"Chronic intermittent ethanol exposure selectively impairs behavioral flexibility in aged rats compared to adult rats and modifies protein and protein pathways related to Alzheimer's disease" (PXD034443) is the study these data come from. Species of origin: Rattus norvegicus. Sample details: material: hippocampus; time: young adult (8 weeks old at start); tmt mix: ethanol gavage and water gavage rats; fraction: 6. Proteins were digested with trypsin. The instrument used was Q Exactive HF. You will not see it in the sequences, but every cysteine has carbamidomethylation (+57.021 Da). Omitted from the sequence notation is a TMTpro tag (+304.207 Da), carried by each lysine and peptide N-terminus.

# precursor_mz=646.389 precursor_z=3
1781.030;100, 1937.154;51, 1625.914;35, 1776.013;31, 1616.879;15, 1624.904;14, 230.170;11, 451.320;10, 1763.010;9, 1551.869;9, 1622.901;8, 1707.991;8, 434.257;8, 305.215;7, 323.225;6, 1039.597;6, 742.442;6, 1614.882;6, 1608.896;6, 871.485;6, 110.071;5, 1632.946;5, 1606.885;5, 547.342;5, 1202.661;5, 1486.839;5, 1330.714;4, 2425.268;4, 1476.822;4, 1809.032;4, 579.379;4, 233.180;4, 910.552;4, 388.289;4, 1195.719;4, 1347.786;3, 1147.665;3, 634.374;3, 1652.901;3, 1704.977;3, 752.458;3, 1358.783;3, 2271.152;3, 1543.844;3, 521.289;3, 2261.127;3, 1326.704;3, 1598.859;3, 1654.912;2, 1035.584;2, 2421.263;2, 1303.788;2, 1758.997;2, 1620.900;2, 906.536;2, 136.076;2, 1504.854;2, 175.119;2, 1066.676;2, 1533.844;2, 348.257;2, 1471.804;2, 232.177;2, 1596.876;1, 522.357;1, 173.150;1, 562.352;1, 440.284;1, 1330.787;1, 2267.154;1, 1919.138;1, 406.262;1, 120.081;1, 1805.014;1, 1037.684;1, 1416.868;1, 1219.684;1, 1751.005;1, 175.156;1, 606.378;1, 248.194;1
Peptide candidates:
  ESLKEYQK (0.90)
Modified residues: only the fixed ones | Monoisotopic mass: 1936.1451 Da | Explained intensity: 24% | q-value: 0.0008 | Precursor neutral mass: 1936.145 Da
Peaks accounted for: 136.076 is imm(Y) | 305.215 is tag ion | 406.262 is a1 | 434.257 is b1 | 451.320 is y1 | 521.289 is b2 | 562.352 is y2-17 | 579.379 is y2 | 606.378 is a3 | 634.374 is b3 | 742.442 is y3 | 752.458 is y7^2 | 871.485 is y4 | 1066.676 is b4 | 1195.719 is b5 | 1303.788 is y5 | 1330.787 is a6 | 1358.783 is b6 | 1416.868 is y6 | 1486.839 is b7 | 1937.154 is parent